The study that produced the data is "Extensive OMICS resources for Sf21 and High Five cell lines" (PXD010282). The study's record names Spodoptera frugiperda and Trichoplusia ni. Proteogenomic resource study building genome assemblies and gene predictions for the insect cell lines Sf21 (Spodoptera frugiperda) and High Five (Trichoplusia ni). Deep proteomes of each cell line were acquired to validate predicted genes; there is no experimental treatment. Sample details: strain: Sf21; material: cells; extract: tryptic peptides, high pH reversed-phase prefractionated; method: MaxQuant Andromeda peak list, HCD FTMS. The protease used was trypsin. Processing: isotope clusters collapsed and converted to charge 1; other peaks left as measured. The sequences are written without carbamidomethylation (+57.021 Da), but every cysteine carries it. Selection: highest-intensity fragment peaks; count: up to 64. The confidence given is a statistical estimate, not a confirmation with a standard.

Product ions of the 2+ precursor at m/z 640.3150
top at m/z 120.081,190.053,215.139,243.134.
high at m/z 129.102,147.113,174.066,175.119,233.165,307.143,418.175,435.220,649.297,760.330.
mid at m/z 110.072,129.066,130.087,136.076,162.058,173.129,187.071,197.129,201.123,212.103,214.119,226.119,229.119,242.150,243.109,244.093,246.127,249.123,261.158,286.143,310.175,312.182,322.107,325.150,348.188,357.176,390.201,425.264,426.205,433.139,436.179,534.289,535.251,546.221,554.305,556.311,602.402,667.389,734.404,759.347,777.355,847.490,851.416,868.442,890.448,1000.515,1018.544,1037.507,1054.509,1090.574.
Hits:
1) (+42.01)-M(+15.99)DQLSLVSSNK - 95%
PTMs: acetylation on the N-terminus and oxidation on M1; Backbone bonds with an ion: 8 of 10; Observed mass: 1278.615 Da; Order not fixed by the main ion series: D2-Q3, S5-L6
Peak annotations: 129.102: y1-H2O, 130.087: y1-NH3, 147.113: y1, 162.058: a1, 190.053: b1, 261.158: y2, 348.188: y3, 357.176: internal DQL, 433.139: b3, 435.220: y4, 534.289: y5, 546.221: b4, 734.404: y7, 847.490: y8, 868.442: b8-CH4SO, 1090.574: y10
Further peaks fit a co-eluting peptide: LEFLQNVECK (2+, m/z 640.32): 243.134: b2, 307.143: y2, 390.201: b3, 535.251: y4, 649.297: y5, 777.355: y6, 1037.507: y8